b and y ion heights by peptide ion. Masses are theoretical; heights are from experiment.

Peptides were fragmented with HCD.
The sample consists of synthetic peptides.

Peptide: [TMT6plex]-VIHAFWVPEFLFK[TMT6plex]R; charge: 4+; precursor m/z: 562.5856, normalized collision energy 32
175.119	2	y1
290.194	51	b3(2+)
325.713	37	b4(2+)
329.239	3	b1
389.236	5	y7(3+)
399.247	24	b5(2+)
442.323	18	b2
470.303	13	y5(2+)
492.287	15	b6(2+)
534.824	2	y6(2+)
541.821	10	b7(2+)
579.382	12	b3
583.350	100	y7(2+)
632.884	27	y8(2+)
650.419	7	b4
725.924	42	y9(2+)
797.487	5	b5
799.458	24	y10(2+)
834.977	8	y11(2+)
1165.693	3	y7

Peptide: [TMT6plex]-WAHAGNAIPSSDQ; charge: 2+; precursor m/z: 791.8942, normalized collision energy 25
147.076	3	y1
262.103	2	y2
349.135	3	y3
433.727	3	b6(2+)
436.167	2	y4
469.246	24	b7(2+)
487.287	2	b2
525.788	24	b8(2+)
533.220	100	y5
574.314	1	b9(2+)
617.830	2	b10(2+)
624.346	3	b3
646.304	3	y6
661.346	1	b11(2+)
695.383	3	b4
718.860	6	b12(2+)
866.447	2	b6
937.484	9	b7
1050.568	43	b8

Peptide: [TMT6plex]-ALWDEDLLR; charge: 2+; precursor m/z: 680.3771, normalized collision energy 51
175.119	100	y1
288.203	11	y2
301.207	85	b1
401.287	40	y3
414.291	47	b2
516.314	7	y4
600.371	9	b3
645.357	10	y5
715.398	33	b4
760.384	2	y6
844.440	5	b5
959.467	11	b6

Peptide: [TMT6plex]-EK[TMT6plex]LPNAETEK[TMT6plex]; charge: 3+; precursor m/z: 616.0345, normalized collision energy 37
358.739	53	b2(2+)
376.276	57	y1
415.281	100	b3(2+)
463.807	14	b4(2+)
505.318	36	y2
509.274	11	y7(2+)
520.829	93	b5(2+)
556.347	37	b6(2+)
606.366	86	y3
620.869	57	b7(2+)
671.393	24	b8(2+)
716.471	29	b2
735.409	41	y4
735.914	26	b9(2+)
744.445	25	y9(2+)
806.446	42	y5
829.555	28	b3
920.489	20	y6
1017.541	97	y7
1040.651	8	b5
1111.688	6	b6
1130.625	12	y8
1240.730	8	b7
1470.820	3	b9
1487.883	3	y9

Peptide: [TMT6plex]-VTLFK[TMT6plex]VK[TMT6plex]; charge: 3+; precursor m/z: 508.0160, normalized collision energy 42
329.239	71	b1
376.276	100	y1
416.805	12	y3(2+)
430.286	50	b2
475.344	63	y2
490.339	29	y4(2+)
524.352	32	b5(2+)
543.370	39	b3
546.881	24	y5(2+)
573.886	13	b6(2+)
597.405	79	y6(2+)
690.439	26	b4
832.602	12	y3
979.670	13	y4
1193.802	6	y6

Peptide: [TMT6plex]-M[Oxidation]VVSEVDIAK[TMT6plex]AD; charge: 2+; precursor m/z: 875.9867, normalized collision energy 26
377.206	18	b1
476.274	18	b2
562.340	13	y3
575.342	25	b3
633.377	19	y4
662.374	7	b4
746.461	54	y5
773.949	67	b10(2+)
791.417	13	b5
809.468	100	b11(2+)
861.488	23	y6
890.485	16	b6
960.556	24	y7
1005.512	46	b7
1089.599	11	y8
1118.596	12	b8
1176.631	45	y9
1189.634	11	b9
1275.699	32	y10
1374.768	25	y11

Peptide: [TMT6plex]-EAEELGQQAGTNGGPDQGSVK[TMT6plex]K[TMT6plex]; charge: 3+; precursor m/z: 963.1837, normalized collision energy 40
359.213	31	b1
367.270	3	y2(2+)
376.276	27	y1
416.805	3	y3(2+)
430.250	21	b2
460.321	3	y4(2+)
488.831	9	y5(2+)
552.861	29	y6(2+)
559.292	43	b3
610.374	2	y7(2+)
658.901	15	y8(2+)
687.411	8	y9(2+)
688.335	100	b4
715.922	13	y10(2+)
733.534	23	y2
772.943	7	y11(2+)
801.419	53	b5
823.467	3	y12(2+)
832.602	8	y3
851.978	5	y13(2+)
858.441	39	b6
887.497	3	y14(2+)
919.634	10	y4
976.656	24	y5
986.499	41	b7
1044.066	1	y17(2+)
1104.714	14	y6
1114.558	25	b8
1185.595	12	b9
1219.741	5	y7
1242.616	7	b10
1256.638	1	b21(2+)
1316.794	11	y8
1343.664	3	b11
1373.815	4	y9
1430.837	7	y10
1457.707	2	b12
1514.728	1	b13
1544.880	3	y11
1571.750	1	b14
1702.949	2	y13
1773.986	1	y14

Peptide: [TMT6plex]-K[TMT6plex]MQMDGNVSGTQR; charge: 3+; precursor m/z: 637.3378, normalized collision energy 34
175.119	33	y1
294.218	17	b1(2+)
303.178	3	y2
359.738	10	b2(2+)
423.767	37	b3(2+)
461.247	7	y4
489.287	13	b4(2+)
546.801	100	b5(2+)
548.279	20	y5
575.312	10	b6(2+)
587.428	3	b1
632.333	100	b7(2+)
647.347	7	y6
681.867	20	b8(2+)
725.383	10	b9(2+)
753.894	10	b10(2+)
804.418	7	b11(2+)
818.411	43	y8
868.447	13	b12(2+)
933.438	10	y9
1064.479	7	y10

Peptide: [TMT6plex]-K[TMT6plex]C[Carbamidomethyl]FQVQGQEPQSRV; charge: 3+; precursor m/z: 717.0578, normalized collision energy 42
118.086	1	y1
274.187	6	y2
293.669	2	y5(2+)
294.218	11	b1(2+)
361.219	8	y3
374.233	24	b2(2+)
447.767	38	b3(2+)
489.278	5	y4
511.797	100	b4(2+)
561.331	27	b5(2+)
586.331	67	y5
587.428	10	b1
625.360	22	b6(2+)
653.871	16	b7(2+)
715.373	6	y6
717.900	11	b8(2+)
747.459	4	b2
782.421	7	b9(2+)
843.432	4	y7
894.527	5	b3
900.453	23	y8
938.493	3	b12(2+)
1022.586	10	b4
1028.512	17	y9
1121.654	3	b5
1127.580	7	y10
1249.713	1	b6
1255.639	3	y11
1402.707	2	y12
1562.738	2	y13

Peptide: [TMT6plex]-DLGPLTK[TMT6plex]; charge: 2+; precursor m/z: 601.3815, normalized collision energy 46
345.197	100	b1
376.276	26	y1
458.281	22	b2
477.323	27	y2
515.303	32	b3
590.407	5	y3
612.355	9	b4
687.460	16	y4
725.440	9	b5
744.482	16	y5
826.487	2	b6
857.566	9	y6